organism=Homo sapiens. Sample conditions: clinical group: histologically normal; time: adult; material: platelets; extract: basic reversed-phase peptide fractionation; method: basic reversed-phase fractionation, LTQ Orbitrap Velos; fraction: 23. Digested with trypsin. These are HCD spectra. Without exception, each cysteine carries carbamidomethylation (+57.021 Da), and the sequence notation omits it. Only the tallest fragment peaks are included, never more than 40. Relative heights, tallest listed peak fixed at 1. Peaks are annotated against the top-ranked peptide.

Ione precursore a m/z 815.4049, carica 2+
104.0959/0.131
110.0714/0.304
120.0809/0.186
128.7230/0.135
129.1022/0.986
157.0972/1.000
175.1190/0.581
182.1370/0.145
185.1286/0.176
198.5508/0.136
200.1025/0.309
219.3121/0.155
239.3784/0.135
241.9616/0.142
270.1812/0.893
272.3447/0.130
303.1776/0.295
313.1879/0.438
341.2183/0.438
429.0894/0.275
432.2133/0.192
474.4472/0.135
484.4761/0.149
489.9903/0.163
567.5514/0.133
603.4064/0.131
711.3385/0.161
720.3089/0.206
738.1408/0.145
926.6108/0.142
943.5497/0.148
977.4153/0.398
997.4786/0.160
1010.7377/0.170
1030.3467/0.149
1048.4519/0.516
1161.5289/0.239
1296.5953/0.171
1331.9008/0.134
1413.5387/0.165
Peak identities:
m/z 175.1190: y1
m/z 303.1776: y2
m/z 720.3089: y5
m/z 977.4153: y7
m/z 1048.4519: y8
m/z 1161.5289: y9
m/z 157.0972: b1
m/z 270.1812: b2
m/z 341.2183: b3
m/z 129.1022: a1
m/z 185.1286: int(LA)
m/z 200.1025: int(AQ)
m/z 313.1879: int(LAQ)
Candidates, best first:
1) (+43.01)-LLAQLAQECQEQR | 99%
Modified residues: carbamylation on the N-terminus | Chemical formula: C66H112N22O24S | Theoretical neutral mass: 1628.7941 Da | Mass error: +0.7 ppm | Intensity explained: 60% | Cleavages seen: 9 of 12 | Source protein: 1-phosphatidylinositol 4,5-bisphosphate phosphodiesterase beta-3 (PLCB3, Q01970) | Protein positions: 1168-1180 | Measured neutral mass: 1628.795 Da | Stretches of unproven order: Q7-E8, C9-E11